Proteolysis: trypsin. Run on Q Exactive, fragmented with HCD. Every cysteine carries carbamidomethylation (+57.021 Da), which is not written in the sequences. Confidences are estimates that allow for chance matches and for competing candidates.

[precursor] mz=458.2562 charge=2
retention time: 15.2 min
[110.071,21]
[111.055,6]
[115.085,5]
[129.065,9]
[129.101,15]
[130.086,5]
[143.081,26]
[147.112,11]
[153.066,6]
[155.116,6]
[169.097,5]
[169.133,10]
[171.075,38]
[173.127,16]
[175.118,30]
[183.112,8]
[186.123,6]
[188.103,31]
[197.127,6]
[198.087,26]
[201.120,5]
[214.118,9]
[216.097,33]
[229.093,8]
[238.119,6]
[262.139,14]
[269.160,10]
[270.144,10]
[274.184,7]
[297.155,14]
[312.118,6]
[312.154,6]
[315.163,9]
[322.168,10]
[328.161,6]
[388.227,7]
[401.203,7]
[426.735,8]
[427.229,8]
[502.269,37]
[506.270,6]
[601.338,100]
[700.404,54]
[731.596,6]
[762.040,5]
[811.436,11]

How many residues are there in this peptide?
8 residues long.

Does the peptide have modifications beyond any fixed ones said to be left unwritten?
Negative.

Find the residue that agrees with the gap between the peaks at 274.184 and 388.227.
The spacing comes out at 114.043. That corresponds to asparagine (N), residue mass 114.043.

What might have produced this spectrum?
NTVVNNVR
Match probability: 99%

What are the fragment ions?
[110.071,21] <none>
[111.055,6] <none>
[115.085,5] <none>
[129.065,9] <none>
[129.101,15] <none>
[130.086,5] <none>
[143.081,26] <none>
[147.112,11] <none>
[153.066,6] <none>
[155.116,6] <none>
[169.097,5] <none>
[169.133,10] <none>
[171.075,38] <none>
[173.127,16] <int(TV-CO)>
[175.118,30] <y1>
[183.112,8] <int(TV-H2O)>
[186.123,6] <int(VN-CO)>
[188.103,31] <a2>
[197.127,6] <none>
[198.087,26] <b2-H2O>
[201.120,5] <int(TV)>
[214.118,9] <int(VN)>
[216.097,33] <b2>
[229.093,8] <int(NN)>
[238.119,6] <none>
[262.139,14] <none>
[269.160,10] <none>
[270.144,10] <none>
[274.184,7] <y2>
[297.155,14] <b3-H2O>
[312.118,6] <none>
[312.154,6] <none>
[315.163,9] <b3>
[322.168,10] <none>
[328.161,6] <int(VNN)>
[388.227,7] <y3>
[401.203,7] <none>
[426.735,8] <none>
[427.229,8] <int(VVNN)>
[502.269,37] <y4>
[506.270,6] <none>
[601.338,100] <y5>
[700.404,54] <y6>
[731.596,6] <none>
[762.040,5] <none>
[811.436,11] <none>

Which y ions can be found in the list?
y1, y2, y3, y4, y5 and y6.